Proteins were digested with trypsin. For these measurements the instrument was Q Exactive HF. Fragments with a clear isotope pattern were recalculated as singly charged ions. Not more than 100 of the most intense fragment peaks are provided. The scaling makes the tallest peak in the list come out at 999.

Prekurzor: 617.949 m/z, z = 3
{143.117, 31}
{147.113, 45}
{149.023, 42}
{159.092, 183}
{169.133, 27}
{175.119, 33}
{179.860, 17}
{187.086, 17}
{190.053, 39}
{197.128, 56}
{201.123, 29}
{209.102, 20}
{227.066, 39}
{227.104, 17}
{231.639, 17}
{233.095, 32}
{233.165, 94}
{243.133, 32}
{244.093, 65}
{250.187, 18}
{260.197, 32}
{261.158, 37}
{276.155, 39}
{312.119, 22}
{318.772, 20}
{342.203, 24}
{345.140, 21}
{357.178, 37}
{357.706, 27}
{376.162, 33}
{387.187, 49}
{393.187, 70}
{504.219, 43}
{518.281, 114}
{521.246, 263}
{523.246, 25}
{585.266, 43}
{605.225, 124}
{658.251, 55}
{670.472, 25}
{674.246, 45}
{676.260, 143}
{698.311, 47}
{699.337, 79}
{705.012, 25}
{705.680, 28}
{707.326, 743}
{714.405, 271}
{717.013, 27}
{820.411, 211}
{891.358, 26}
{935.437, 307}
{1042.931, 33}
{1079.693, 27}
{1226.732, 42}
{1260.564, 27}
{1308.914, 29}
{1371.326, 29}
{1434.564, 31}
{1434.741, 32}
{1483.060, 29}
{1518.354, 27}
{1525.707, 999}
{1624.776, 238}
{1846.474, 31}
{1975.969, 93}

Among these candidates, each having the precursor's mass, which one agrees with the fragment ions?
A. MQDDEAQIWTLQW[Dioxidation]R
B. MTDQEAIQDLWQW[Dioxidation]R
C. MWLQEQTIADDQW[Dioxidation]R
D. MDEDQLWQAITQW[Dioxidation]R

B, which is MTDQEAIQDLWQW[Dioxidation]R. Per candidate, the matched b and y ions number 3 for A, 9 for B, 4 for C and 3 for D.

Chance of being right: 90%
Annotation: 159.092 is immonium W, 175.119 is y1, 233.095 is b2, 244.093 is internal-DQ, 345.140 is internal-TDQ, 357.178 is internal-IQD, 376.162 is y2-NH3, 393.187 is y2, 504.219 is y3-NH3, 521.246 is y3, 523.246 is y7-H2O 2+, 605.225 is b5, 658.251 is b6-H2O, 676.260 is b6, 707.326 is y4, 820.411 is y5, 935.437 is y6